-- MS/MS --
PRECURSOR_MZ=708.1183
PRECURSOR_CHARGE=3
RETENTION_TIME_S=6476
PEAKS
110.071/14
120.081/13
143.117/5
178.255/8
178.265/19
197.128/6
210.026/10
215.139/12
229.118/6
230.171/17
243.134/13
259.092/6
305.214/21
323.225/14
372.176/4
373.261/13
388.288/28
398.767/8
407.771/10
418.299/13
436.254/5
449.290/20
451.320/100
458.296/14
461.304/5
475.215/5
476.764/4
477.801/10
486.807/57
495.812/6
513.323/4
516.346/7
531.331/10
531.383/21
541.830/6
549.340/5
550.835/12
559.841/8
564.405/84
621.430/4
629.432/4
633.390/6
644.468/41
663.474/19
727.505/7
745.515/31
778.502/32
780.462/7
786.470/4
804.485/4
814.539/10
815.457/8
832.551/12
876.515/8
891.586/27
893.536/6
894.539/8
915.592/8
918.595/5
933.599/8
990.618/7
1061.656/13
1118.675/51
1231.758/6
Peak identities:
451.320 → y1 +K[+304.2071]
564.405 → y2 +I
663.474 → y3 +V
778.502 → y4 +D
891.586 → y5 +I
418.299 → b1 +[+304.2071]-L
531.383 → b2 +L
644.468 → b3 +L
745.515 → b4 +T
832.551 → b5 +S
933.599 → b6 +T
990.618 → b7 +G
1061.656 → b8 +A
1118.675 → b9 +G
1231.758 → b10 +I
727.505 → b4-H2O
814.539 → b5-H2O
915.592 → b6-H2O
197.128 → LT-H2O internal
215.139 → LT internal
229.118 → ID internal
305.214 → intact tag
Leading candidate: [+304.2071]-LLLTSTGAGIIDVIK[+304.2071] - 0.99
Modified residues: a TMTpro tag on the N-terminus and a TMTpro tag on K15
Formula: C85[13C]14H174N18[15N]4O27
Theoretical neutral mass: 2121.3270 Da
Precursor mass error: +2.9 ppm
Explained intensity: 56%
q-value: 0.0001
Organism: Mus musculus
Measured neutral mass: 2121.333 Da

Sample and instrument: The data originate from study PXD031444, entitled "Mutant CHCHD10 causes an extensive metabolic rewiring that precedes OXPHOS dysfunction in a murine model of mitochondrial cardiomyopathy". Sampled organism(s): Mus musculus. Experimental condition: material: heart. Proteins were proteolysed with trypsin. Precursors were fragmented using HCD; instrument: Orbitrap Fusion Lumos.